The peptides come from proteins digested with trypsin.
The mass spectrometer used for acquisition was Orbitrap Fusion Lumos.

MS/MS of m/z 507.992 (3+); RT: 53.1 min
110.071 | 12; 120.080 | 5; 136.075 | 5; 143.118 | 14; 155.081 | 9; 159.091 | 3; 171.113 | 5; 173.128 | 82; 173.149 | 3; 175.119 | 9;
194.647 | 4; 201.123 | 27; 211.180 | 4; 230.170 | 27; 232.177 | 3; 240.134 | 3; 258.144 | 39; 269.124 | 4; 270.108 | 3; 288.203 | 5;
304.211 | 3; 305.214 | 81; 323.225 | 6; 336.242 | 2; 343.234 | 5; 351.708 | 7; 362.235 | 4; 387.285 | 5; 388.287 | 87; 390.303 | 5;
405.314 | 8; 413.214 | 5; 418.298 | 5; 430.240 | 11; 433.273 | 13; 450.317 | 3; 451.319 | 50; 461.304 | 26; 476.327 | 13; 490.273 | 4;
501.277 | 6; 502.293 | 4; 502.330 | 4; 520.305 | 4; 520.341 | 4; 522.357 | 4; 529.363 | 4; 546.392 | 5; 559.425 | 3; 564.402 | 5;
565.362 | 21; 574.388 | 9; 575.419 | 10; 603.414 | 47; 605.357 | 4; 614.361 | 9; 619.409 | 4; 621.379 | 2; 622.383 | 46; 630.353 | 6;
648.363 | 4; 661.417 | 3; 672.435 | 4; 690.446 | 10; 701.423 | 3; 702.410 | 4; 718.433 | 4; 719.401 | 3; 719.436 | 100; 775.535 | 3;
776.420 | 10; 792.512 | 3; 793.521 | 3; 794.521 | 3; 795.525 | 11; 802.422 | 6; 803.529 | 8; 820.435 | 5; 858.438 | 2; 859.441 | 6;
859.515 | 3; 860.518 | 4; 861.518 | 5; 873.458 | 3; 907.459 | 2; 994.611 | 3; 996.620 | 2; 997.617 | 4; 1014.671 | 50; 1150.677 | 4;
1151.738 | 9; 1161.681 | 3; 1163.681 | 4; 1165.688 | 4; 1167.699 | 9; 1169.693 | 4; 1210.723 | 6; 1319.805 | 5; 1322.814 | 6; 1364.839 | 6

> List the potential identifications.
{"SLGLK(tmtpro)PGNK(tmtpro)": "99%"}

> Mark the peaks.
[(719.436, "y4+"), (173.128, "a2+"), (305.214, "tag ion"), (451.319, "y1+"), (603.414, "int GLK(tmtpro)"), (622.383, "y3+"), (258.144, "b3+"), (201.123, "b2+"), (565.362, "y2+"), (1151.738, "y5+"), (803.529, "b5+"), (351.708, "y4-NH3++"), (269.124, "int PGN"), (605.357, "y3-NH3+"), (702.410, "y4-NH3+"), (775.535, "a5+"), (240.134, "b3-H2O+"), (701.423, "y4-H2O+")]

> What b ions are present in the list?
b2, b3 and b5.